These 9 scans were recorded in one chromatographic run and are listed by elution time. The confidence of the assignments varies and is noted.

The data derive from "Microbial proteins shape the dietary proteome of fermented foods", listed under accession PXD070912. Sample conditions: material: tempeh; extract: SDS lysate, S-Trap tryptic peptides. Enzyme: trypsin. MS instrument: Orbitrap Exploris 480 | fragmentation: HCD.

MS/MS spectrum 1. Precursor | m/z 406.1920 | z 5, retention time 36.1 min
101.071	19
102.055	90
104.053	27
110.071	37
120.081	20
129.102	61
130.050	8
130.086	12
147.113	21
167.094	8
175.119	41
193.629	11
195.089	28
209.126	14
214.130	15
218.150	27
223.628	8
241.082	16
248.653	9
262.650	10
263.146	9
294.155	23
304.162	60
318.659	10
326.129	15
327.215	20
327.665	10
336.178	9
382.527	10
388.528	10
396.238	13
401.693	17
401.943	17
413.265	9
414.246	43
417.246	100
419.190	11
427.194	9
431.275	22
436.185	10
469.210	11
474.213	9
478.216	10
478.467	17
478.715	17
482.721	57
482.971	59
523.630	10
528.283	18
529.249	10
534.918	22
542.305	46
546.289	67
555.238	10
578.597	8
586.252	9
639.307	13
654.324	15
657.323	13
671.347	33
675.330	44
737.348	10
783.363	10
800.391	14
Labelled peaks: 147.113: y1, 218.150: y2, 737.348: y6, 534.918: y14+++, 578.597: y15+++, 294.155: b3, 469.210: b13+++, 130.086: y1-NH3, 586.252: y10-H2O++, 129.102: a2, 326.129: int(GHM), 101.071: immonium Q, 102.055: immonium E, 104.053: immonium M, 110.071: immonium H, 120.081: immonium F
Sequence: VGHMPSTKEEGHDFQEAK
Posterior probability: 0.75
Also possible: another sequence or form (0.25)

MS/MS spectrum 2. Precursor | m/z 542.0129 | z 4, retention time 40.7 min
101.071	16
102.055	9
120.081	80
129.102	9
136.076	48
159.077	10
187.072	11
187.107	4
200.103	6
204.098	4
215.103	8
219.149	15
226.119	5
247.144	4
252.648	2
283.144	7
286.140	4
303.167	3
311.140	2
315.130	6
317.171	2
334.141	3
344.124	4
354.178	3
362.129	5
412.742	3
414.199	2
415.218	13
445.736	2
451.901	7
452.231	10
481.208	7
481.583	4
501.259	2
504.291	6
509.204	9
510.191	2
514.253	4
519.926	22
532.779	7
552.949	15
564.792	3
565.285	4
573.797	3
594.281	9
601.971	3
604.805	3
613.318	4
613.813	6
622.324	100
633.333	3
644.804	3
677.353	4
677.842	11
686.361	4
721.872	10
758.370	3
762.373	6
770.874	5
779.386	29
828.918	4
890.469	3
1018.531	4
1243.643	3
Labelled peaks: 504.291: y5, 252.648: y5++, 633.333: y6, 317.171: y6++, 762.373: y7, 890.469: y8, 445.736: y8++, 1018.531: y9, 573.797: y10++, 1243.643: y11, 622.324: y11++, 415.218: y11+++, 721.872: y13++, 481.583: y13+++, 779.386: y14++, 519.926: y14+++, 828.918: y15++, 552.949: y15+++, 601.971: y16+++, 509.204: b4, 501.259: y9-NH3++, 564.792: y10-H2O++, 565.285: y10-NH3++, 613.318: y11-H2O++, 613.813: y11-NH3++, 677.353: y12-H2O++, 677.842: y12-NH3++, 770.874: y14-NH3++, 344.124: b3-H2O, 102.055: a1, 334.141: a3, 481.208: a4, 159.077: int(DA-CO), 187.072: int(DA), 187.107: int(VD-CO), 200.103: int(AQ), 215.103: int(VD), 219.149: int(FV-CO), 226.119: int(QP), 247.144: int(FV), 283.144: int(YF-CO), 286.140: int(VDA), 311.140: int(YF), 315.130: int(DAQ), 354.178: int(QPQ), 414.199: int(VDAQ), 101.071: immonium Q, 120.081: immonium F, 136.076: immonium Y
Sequence: ES[Dehydrated]YFVDAQPQQKEEGSKGR
Posterior probability: 0.60
Also possible: E[Dehydrated]SYFVDAQPQQKEEGSKGR (0.25)
The doubt is over which residue is modified.

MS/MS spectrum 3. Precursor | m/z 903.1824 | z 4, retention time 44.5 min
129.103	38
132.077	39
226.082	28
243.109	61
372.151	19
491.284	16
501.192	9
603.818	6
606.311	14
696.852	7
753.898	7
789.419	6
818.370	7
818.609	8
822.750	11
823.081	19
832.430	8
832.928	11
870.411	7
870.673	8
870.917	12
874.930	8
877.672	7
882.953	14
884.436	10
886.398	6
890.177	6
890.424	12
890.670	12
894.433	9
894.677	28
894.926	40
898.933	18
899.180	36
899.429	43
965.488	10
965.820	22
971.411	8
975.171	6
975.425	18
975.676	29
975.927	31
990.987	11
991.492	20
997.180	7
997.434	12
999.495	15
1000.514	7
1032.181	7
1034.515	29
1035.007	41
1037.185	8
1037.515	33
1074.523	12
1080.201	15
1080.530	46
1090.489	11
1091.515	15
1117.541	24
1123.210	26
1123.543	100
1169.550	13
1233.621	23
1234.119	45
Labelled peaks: 491.284: y5, 606.311: y6, 603.818: y12++, 696.852: y14++, 832.430: y17++, 882.953: y18++, 990.987: y20++, 1034.515: y21++, 1233.621: y25++, 822.750: y25+++, 965.488: y29+++, 1037.185: y31+++, 1080.201: y32+++, 1123.210: y33+++, 243.109: b2, 372.151: b3, 501.192: b4, 129.103: y1-H2O, 226.082: b2-NH3, 898.933: parent-NH3++++, 823.081: y25+++ M+1, 832.928: y17++ M+1, 899.180: parent-NH3++++ M+1, 899.429: parent-NH3++++ M+2, 965.820: y29+++ M+1, 991.492: y20++ M+1, 1035.007: y21++ M+1, 1080.530: y32+++ M+1, 1123.543: y33+++ M+1, 1234.119: y25++ M+1
Sequence: NQEENTGNEKPSTISSETSALADKDASAKN[Deamidated]SVASK
Posterior probability: 0.90
Chemical formula: C145H241N43O64
Backbone bonds with an ion: 13 of 34

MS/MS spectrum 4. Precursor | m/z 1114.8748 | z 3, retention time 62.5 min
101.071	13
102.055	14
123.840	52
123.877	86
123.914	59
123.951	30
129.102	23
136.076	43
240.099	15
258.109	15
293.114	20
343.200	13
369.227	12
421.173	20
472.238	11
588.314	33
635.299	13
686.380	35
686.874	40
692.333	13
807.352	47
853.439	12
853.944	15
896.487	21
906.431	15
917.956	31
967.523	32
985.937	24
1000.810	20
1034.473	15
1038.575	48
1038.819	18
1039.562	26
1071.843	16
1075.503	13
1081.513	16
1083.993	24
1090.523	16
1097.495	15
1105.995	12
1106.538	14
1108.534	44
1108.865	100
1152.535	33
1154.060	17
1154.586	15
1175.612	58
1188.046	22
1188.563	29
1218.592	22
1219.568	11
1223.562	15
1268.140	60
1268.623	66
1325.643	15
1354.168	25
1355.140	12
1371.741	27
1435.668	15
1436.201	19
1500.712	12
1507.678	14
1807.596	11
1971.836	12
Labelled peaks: 896.487: y8, 967.523: y9, 1038.575: y10, 1175.612: y11, 588.314: y11++, 1371.741: y13, 686.380: y13++, 853.439: y16++, 917.956: y17++, 1154.060: y21++, 1218.592: y22++, 1268.140: y23++, 1325.643: y24++, 1354.168: y25++, 1435.668: y26++, 1038.819: y28+++, 1071.843: y29+++, 343.200: b3, 472.238: b4, 635.299: b5, 692.333: b6, 807.352: b7, 906.431: b8, 1507.678: b13, 985.937: b17++, 1034.473: b18++, 1083.993: b19++, 1152.535: b20++, 1188.046: b21++, 1223.562: b22++, 1081.513: y20-NH3++, 1108.534: parent-H2O+++, 1108.865: parent-NH3+++, 293.114: int(EY), 101.071: immonium Q, 102.055: immonium E, 136.076: immonium Y, 853.944: y16++ M+1
Sequence: KVDEYGN[Deamidated]VEKQTDEYGNPVHAASVTYVATR as its M+1 isotope
Posterior probability: 0.90
Chemical formula: C145H221N39O52
Backbone bonds with an ion: 17 of 29

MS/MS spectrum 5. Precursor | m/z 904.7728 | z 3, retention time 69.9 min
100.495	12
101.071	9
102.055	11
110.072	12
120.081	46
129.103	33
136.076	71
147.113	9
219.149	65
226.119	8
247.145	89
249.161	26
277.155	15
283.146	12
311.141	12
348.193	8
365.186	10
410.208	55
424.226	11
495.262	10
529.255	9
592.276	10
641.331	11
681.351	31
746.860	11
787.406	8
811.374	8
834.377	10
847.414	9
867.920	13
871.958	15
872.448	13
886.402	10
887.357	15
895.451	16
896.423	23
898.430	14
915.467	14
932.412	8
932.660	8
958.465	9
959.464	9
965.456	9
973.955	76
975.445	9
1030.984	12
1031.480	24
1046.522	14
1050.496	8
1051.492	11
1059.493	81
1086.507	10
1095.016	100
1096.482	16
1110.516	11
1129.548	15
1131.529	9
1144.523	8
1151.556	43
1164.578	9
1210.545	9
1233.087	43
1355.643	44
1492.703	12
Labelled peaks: 147.113: y1, 787.406: y6, 915.467: y7, 1046.522: y8, 1031.480: y17++, 247.145: b2, 410.208: b3, 129.103: y1-H2O, 898.430: y7-NH3, 1129.548: y9-H2O, 1355.643: y11-H2O, 1492.703: y12-H2O, 746.860: y12-H2O++, 811.374: y13-H2O++, 867.920: y14-H2O++, 973.955: y16-H2O++, 1086.507: y19-H2O++, 1210.545: b21-H2O++, 219.149: a2, 249.161: int(YL-CO), 277.155: int(YL), 283.146: int(FY-CO), 311.141: int(FY), 348.193: int(YLA), 424.226: int(FYL), 495.262: int(FYLA), 592.276: int(PDIEH), 101.071: immonium Q, 102.055: immonium E, 110.072: immonium H, 120.081: immonium F, 136.076: immonium Y
Sequence: VFYLAGN[Ammonia-loss]PDIEHPETMQQQQQQK
Posterior probability: 0.35
Also possible: another sequence or form (0.65)

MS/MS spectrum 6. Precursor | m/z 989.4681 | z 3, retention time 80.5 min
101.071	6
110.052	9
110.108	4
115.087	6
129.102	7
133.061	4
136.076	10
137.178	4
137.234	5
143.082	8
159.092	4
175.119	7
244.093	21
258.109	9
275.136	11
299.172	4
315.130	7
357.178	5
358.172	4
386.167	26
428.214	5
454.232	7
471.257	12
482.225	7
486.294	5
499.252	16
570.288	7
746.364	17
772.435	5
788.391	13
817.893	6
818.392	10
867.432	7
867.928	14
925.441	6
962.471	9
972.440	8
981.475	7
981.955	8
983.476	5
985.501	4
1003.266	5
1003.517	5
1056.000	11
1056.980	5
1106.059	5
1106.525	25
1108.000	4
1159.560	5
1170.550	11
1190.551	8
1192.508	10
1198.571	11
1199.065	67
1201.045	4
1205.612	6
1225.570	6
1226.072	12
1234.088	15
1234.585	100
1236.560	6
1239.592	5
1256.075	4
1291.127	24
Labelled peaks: 175.119: y1, 772.435: y7, 1159.560: y10, 817.893: y14++, 867.432: y15++, 1056.000: y18++, 1106.525: y19++, 1170.550: y20++, 1199.065: y21++, 1234.585: y22++, 1291.127: y23++, 143.082: b2, 258.109: b3, 386.167: b4, 499.252: b5, 570.288: b6, 1225.570: b23++, 1190.551: y21-NH3++, 1226.072: y22-NH3++, 482.225: b5-NH3, 115.087: a2, 358.172: a4, 471.257: a5, 983.476: parent-H2O+++, 244.093: int(DQ), 315.130: int(ADQ), 357.178: int(DQI), 428.214: int(ADQI), 101.071: immonium Q, 818.392: y14++ M+1, 867.928: y15++ M+1
Sequence: AADQIAGQTFN[Deamidated]DVGRFDEEEGVVNVER
Posterior probability: 0.50
Also possible: another sequence or form (0.50)

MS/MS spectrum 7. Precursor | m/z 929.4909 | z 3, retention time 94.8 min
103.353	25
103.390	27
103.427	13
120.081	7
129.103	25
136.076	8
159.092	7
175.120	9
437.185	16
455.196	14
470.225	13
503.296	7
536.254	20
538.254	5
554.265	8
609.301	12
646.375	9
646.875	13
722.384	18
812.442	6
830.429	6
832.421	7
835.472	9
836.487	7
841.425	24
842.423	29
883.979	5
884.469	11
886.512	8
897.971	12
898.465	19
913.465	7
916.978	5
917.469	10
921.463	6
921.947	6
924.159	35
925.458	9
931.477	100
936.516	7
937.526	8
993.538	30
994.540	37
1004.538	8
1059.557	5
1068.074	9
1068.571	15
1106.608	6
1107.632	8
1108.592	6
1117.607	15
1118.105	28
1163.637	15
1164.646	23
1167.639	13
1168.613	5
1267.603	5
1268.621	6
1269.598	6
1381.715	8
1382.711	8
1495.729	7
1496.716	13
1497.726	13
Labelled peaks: 175.120: y1, 609.301: y5, 722.384: y6, 835.472: y7, 936.516: y8, 993.538: y9, 1106.608: y10, 1163.637: y11, 646.375: y12++, 455.196: b4, 554.265: b5, 1267.603: b11, 1495.729: b13, 994.540: y18-H2O++, 1108.592: y20-NH3++, 437.185: b4-H2O, 536.254: b5-H2O, 832.421: b15-NH3++, 916.978: b17-H2O++, 917.469: b17-NH3++, 136.076: immonium Y, 646.875: y12++ M+1
Sequence: C[Pyro-carbamidomethyl]PLTVVQSRNELDKGIGTIISSPYR
Posterior probability: 0.70
Also possible: another sequence or form (0.30)

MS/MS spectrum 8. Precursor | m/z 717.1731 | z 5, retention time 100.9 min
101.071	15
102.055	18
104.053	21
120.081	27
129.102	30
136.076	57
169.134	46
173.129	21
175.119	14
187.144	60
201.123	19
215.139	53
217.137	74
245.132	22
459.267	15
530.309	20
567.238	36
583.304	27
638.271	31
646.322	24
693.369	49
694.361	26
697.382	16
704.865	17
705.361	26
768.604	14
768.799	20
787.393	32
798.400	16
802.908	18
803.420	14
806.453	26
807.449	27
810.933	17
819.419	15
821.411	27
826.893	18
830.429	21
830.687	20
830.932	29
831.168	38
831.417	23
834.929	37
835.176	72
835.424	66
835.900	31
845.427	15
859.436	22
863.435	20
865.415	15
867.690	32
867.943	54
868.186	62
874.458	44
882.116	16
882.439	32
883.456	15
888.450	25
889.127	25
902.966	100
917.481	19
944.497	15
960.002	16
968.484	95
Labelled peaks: 175.119: y1, 459.267: y4, 530.309: y5, 693.369: y6, 806.453: y7, 831.417: y22+++, 201.123: b2, 821.411: b22+++, 859.436: b23+++, 888.450: b24+++, 787.393: b8-H2O, 944.497: b9-H2O, 173.129: a2, 102.055: immonium E, 104.053: immonium M, 120.081: immonium F, 136.076: immonium Y
Sequence: LSAEFGSLR[Deamidated]KNAMFVPHYNLNANSIIYALNGR
Posterior probability: 0.20
Also possible: LSAEFGSLRKN[Deamidated]AMFVPHYNLNANSIIYALNGR (0.15); LSAEFGSLRKNAMFVPHYN[Deamidated]LNANSIIYALNGR (0.15); LSAEFGSLRKNAMFVPHYNLN[Deamidated]ANSIIYALNGR (0.15); another sequence or form (0.35)
The doubt is over which residue is modified.

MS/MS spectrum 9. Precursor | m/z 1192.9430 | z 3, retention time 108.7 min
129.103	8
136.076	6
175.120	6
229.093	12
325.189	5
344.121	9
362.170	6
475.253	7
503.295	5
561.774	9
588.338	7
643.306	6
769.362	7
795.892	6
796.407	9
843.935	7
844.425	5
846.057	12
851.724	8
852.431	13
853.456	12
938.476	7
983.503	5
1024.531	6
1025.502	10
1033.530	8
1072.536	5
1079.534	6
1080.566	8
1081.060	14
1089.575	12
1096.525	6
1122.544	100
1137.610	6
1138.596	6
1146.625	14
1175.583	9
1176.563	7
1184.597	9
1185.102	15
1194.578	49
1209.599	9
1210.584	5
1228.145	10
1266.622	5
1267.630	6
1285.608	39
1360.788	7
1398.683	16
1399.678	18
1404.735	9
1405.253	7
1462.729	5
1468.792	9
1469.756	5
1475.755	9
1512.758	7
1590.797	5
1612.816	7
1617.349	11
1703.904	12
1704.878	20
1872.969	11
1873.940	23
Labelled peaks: none
Sequence: unidentified